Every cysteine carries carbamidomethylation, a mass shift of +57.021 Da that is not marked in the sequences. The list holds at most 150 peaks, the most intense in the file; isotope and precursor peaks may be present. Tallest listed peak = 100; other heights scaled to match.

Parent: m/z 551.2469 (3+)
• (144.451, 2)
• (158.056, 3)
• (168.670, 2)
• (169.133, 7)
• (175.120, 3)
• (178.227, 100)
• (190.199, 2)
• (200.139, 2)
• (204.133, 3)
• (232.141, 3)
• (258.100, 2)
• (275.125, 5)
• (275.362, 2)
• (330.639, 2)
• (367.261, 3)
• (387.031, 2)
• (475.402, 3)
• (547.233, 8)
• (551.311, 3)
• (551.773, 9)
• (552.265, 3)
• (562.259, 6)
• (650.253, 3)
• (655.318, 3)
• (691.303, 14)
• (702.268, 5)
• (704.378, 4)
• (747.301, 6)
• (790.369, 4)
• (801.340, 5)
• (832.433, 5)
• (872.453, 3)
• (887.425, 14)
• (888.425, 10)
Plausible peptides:
- HHGSQMSPVENSEGR	99%
PTMs: none
Theoretical neutral mass: 1650.7169 Da
Cleavages seen: 8 of 14
Peak identities: 175.120 -> y1, 232.141 -> y2, 275.125 -> b2, 330.639 -> b6-H2O 2+, 547.233 -> b5, 562.259 -> y5, 691.303 -> y6, 747.301 -> b7-H2O, 790.369 -> y7, 887.425 -> y8, 888.425 -> y8 isotope

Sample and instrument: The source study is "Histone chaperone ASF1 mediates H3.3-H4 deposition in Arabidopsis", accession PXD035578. Species of origin: Arabidopsis thaliana. The sample: strain: Col-0; method: IP-MS, 140 min gradient, Orbitrap. Enzyme used for proteolysis: trypsin. Ion dissociation was performed by HCD.